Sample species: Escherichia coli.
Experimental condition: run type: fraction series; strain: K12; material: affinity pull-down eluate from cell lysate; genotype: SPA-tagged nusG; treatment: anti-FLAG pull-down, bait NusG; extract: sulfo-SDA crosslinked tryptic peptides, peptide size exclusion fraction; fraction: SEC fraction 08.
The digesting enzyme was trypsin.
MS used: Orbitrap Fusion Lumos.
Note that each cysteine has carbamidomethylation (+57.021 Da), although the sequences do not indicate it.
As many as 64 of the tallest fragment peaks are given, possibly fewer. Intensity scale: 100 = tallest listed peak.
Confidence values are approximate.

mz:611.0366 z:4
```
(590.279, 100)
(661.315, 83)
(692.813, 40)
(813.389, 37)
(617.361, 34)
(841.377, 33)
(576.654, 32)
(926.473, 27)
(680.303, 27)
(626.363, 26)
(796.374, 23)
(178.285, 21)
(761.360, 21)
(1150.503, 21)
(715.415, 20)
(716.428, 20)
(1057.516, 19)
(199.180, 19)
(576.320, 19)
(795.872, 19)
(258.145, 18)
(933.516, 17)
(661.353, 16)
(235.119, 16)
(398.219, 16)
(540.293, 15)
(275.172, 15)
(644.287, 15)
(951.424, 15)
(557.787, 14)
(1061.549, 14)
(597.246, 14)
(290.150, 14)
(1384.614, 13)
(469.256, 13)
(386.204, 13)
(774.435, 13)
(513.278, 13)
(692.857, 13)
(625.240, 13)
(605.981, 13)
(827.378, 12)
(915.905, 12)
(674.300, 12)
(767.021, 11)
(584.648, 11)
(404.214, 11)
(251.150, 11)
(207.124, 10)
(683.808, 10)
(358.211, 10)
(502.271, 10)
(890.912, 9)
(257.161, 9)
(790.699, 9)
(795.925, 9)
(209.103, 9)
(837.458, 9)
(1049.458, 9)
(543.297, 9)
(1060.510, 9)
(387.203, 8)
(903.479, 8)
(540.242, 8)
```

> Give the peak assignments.
  275.172 y2
  404.214 y3
  590.279 y5
  661.315 y6
  1049.458 y9
  1150.503 y10
  644.287 y11++
  1384.614 y12
  692.813 y12++
  915.905 y16++
  951.424 y17++
  680.303 y18+++
  767.021 y20+++
  790.699 y21+++
  290.150 b3
  540.293 b5
  813.389 b8
  926.473 b9
  1057.516 b10
  761.360 b14++
  841.377 b15++
  890.912 b16++
  257.161 y2-H2O
  258.145 y2-NH3
  386.204 y3-H2O
  683.808 y12-H2O++
  207.124 internal PH-CO
  209.103 internal HA
  235.119 internal PH
  251.150 internal LH
  398.219 internal FLH
  469.256 internal AFLH
  625.240 internal PHTEC

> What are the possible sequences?
1) AAFLHASDIMPHTECVAGEEQK	0.99

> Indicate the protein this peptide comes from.
Ribonuclease G (rng, P0A9J2), residues 65 to 86.

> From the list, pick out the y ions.
y2, y3, y5, y6, y9, y10, y11, y12, y16, y17, y18, y20 and y21.

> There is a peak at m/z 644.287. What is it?
The ion y11++ accounts for m/z 644.287: the last 11 residues (HTECVAGEEQK), charge 2+.